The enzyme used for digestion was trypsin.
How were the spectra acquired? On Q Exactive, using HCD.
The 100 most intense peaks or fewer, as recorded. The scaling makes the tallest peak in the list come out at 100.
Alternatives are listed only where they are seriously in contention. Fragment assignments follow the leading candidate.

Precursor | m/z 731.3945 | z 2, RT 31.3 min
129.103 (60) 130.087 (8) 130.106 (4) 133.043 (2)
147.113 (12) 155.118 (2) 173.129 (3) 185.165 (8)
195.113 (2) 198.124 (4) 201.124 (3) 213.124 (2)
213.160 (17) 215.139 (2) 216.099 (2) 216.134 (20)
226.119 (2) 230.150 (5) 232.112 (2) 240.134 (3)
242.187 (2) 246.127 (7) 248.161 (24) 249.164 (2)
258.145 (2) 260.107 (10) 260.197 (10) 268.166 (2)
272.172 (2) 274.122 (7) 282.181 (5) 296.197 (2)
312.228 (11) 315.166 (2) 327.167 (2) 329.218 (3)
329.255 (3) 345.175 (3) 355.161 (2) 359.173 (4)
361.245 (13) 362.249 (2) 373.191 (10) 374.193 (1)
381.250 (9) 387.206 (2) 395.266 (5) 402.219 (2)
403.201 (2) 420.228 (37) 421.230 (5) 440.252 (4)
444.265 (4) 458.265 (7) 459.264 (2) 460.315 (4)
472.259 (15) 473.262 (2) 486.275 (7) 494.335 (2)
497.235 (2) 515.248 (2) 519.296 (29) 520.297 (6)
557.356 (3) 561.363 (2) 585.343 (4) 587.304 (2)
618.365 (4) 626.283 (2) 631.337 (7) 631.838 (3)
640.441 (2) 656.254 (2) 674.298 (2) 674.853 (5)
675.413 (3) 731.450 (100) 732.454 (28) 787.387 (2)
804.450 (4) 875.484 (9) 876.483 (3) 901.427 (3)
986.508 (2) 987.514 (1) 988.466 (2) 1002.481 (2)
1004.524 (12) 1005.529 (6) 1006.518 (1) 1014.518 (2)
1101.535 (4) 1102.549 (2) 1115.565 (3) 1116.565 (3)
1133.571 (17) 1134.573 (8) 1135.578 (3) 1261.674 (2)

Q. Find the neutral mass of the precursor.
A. A neutral mass of 1460.774 Da follows from (m/z − 1.00728) × 2.

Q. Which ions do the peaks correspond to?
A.
ion	m/z
y1	147.113
y2	248.161
y3	361.245
y4	460.315
y5	561.363
y6	675.413
y7	804.450
y8	875.484
y9	1004.524
y10	1133.571
y11	1261.674
y11²⁺	631.337
y12²⁺	674.853
b2	201.124
b3	329.218
b4	458.265
b5	587.304
b7	787.387
b8	901.427
b9	1002.481
b10	1101.535
y1-H2O	129.103
y1-NH3	130.087
y2-H2O	230.150
y9-H2O	986.508
y10-H2O	1115.565
b4-H2O	440.252
a2	173.129
internal NTV	315.166
internal SKE-H2O	327.167
internal SKE	345.175
y1-H2O iso1	130.106
y2 iso1	249.164
y3 iso1	362.249
b4 iso1	459.264
y11²⁺ iso1	631.838
y8 iso1	876.483
y9-H2O iso1	987.514
y9 iso1	1005.529
y10-H2O iso1	1116.565
y10 iso1	1134.573
y10 iso2	1135.578

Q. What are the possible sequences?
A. ISKEEAENTVITK
Match confidence: 0.99